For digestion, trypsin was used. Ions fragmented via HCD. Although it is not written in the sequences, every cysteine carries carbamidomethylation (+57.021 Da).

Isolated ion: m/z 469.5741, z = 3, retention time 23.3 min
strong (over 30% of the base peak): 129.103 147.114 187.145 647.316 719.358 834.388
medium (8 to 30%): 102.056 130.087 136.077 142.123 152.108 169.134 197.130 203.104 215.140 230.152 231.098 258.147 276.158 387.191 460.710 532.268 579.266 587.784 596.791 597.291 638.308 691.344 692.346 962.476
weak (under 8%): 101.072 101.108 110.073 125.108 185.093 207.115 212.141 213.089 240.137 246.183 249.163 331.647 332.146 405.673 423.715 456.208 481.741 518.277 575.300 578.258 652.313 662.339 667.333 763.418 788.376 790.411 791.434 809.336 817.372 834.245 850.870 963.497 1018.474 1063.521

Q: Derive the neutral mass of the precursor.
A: Evaluating 3 × (m/z − 1.00728) gives 1405.700 Da.

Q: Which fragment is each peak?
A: 129.103 (y1-H2O+), 834.388 (y8+), 187.145 (a2+), 647.316 (y12++), 147.114 (y1+), 719.358 (y7+), 130.087 (y1-NH3+), 230.152 (int TK), 231.098 (int TE), 258.147 (y2-H2O+), 276.158 (y2+), 587.784 (y11-H2O++), 215.140 (b2+), 532.268 (y10++), 203.104 (y3++), 962.476 (y9+), 102.056 (imm. E), 638.308 (y12-H2O++), 387.191 (y3-H2O+), 597.291 (y11++ 13C), 197.130 (b2-H2O+), 596.791 (y11++), 662.339 (y6+), 1063.521 (y10+), 332.146 (int TET), 481.741 (y9++), 212.141 (int TK-H2O), 817.372 (y8-NH3+), 213.089 (int TE-H2O), 101.108 (imm. K), 518.277 (y4+), 575.300 (y5+)

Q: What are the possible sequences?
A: LTETKDGSGLEEK (99%)

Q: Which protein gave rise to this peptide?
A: Nuclear autoantigenic sperm protein (NASP, P49321), residues 401 to 413.

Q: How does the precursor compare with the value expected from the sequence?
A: The theoretical value, m/z 469.5718, yields a relative error of +4.8 ppm.

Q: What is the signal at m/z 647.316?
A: m/z 647.316 corresponds to y12++, i.e. the last 12 residues (TETKDGSGLEEK), charge 2+.

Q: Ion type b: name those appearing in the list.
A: b2.